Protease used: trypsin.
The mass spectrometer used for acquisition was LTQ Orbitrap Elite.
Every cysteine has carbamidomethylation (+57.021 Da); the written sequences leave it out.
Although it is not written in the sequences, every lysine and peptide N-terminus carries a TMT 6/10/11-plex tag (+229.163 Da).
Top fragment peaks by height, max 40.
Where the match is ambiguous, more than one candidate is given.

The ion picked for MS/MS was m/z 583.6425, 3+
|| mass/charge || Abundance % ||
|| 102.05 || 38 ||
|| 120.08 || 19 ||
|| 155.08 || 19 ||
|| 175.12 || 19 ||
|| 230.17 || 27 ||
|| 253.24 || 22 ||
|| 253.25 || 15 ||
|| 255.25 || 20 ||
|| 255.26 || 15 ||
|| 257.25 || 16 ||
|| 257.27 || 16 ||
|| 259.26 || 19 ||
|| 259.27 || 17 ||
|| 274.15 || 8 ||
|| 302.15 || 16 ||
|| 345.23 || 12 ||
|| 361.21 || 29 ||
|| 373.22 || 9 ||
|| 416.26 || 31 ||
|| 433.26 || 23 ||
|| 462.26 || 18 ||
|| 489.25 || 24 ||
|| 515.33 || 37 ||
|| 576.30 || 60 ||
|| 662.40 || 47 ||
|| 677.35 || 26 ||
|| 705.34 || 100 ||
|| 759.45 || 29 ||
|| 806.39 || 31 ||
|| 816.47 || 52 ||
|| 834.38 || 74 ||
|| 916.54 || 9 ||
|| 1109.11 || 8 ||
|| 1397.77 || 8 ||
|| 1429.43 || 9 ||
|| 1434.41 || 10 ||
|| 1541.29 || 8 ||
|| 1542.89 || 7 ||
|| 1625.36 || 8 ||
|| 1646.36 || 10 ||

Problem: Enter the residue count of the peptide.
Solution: It contains 14 residues.

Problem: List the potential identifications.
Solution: {"MTNEEVGPFVAGLR": "99%"}

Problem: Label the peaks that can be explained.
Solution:
705.34: b4
834.38: b5
576.30: b3
816.47: y8
662.40: y6
102.05: E immonium
515.33: y5
416.26: y4
806.39: a5
361.21: b1
759.45: y7
230.17: intact tag
677.35: a4
155.08: int. GP
175.12: y1
120.08: F immonium
462.26: b2
302.15: int. GPF
345.23: y3

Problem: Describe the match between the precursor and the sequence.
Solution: That is an error of -4.2 ppm, since the calculated m/z is 583.6449.

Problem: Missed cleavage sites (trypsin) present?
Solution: Zero missed sites.

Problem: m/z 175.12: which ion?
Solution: mz=175.12; ion=y1; description=the last residue (R), charge 1+

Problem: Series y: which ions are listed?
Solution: y1, y3, y4, y5, y6, y7 and y8.